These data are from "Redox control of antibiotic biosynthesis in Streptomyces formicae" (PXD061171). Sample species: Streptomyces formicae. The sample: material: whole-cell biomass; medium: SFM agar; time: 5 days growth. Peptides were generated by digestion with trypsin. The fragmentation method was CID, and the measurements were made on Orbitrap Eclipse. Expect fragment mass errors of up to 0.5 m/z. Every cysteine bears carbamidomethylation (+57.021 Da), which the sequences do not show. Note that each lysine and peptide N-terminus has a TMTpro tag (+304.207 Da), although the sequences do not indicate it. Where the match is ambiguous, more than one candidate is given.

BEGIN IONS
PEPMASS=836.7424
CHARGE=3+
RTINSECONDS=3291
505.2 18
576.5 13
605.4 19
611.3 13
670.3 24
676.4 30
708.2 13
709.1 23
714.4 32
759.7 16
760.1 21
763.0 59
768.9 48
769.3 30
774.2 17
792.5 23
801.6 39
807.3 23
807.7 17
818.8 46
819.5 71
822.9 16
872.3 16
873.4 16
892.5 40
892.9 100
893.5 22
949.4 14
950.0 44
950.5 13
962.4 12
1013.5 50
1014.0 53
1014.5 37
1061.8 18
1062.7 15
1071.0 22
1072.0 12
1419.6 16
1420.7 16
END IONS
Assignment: EAAQEQQDKFNQDYDA - 99%
Modifications: only the fixed ones; Calculated mass: 2507.2062 Da; Mass error: -0.3 ppm; Matched intensity: 30%; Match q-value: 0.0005; Source protein: CsbD-like domain-containing protein (KY5_3369, A0A291QA62); Position in protein: 53-68; Residues whose order the peaks leave open: E1-A2, Q4-Q7, D8-K9, Y14-A16
Peak identities: 611.3 (y5); 872.3 (y7); 1419.6 (y9); 505.2 (b2); 576.5 (b3); 818.8 (b9++); 892.9 (b10++); 949.4 (b11++); 1013.5 (b12++); 1071.0 (b13++); 708.2 (y6-NH3); 1420.7 (y9 13C)